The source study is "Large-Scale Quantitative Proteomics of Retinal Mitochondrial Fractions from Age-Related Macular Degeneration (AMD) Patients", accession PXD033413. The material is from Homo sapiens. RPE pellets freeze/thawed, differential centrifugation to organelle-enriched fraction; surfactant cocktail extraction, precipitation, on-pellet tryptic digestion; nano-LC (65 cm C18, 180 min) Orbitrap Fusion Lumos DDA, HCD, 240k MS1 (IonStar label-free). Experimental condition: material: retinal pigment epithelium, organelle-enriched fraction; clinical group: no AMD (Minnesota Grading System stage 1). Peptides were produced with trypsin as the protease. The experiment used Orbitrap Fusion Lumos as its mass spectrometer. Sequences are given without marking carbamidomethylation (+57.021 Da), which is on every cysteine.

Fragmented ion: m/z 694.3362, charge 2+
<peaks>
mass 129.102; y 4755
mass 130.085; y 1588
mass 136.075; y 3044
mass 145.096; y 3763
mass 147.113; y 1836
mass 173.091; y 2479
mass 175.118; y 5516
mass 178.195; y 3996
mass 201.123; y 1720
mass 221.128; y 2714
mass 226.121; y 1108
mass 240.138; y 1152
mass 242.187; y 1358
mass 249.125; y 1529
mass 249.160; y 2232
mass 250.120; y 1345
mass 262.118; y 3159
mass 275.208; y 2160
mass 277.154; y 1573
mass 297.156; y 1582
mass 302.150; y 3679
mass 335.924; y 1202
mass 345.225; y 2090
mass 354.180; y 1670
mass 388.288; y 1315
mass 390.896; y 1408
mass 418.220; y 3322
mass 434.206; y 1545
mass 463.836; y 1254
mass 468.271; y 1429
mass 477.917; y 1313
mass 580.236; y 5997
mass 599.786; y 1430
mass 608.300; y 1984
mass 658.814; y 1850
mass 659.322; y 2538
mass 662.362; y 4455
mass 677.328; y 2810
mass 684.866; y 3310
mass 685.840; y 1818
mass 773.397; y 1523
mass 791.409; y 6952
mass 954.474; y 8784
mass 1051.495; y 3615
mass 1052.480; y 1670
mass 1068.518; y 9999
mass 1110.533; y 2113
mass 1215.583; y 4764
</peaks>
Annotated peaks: 147.113 is y1, 275.208 is y2, 388.288 is y3, 662.362 is y5, 791.409 is y6, 954.474 is y7, 1068.518 is y8, 1215.583 is y9, 608.300 is y9++, 658.814 is y10++, 173.091 is b2, 434.206 is b4, 129.102 is y1-H2O, 130.085 is y1-NH3, 773.397 is y6-H2O, 1051.495 is y8-NH3, 599.786 is y9-NH3++, 302.150 is b3-H2O, 580.236 is b5-NH3, 145.096 is a2, 221.128 is internal TF-CO, 242.187 is internal LK, 249.125 is internal TF, 262.118 is internal FN, 136.075 is Y immonium
Best candidate: ATFNYENCLKK (0.99)
Molecular formula: C61H94N16O19S
Theoretical neutral mass: 1386.6602 Da
Explained intensity: 64%
Bonds covered: 9 of 10
Protein match: Sodium- and chloride-dependent transporter XTRP3 (SLC6A20, Q9NP91)
Position in protein: 302-312
Taxon: Homo sapiens
Measured neutral mass: 1386.658 Da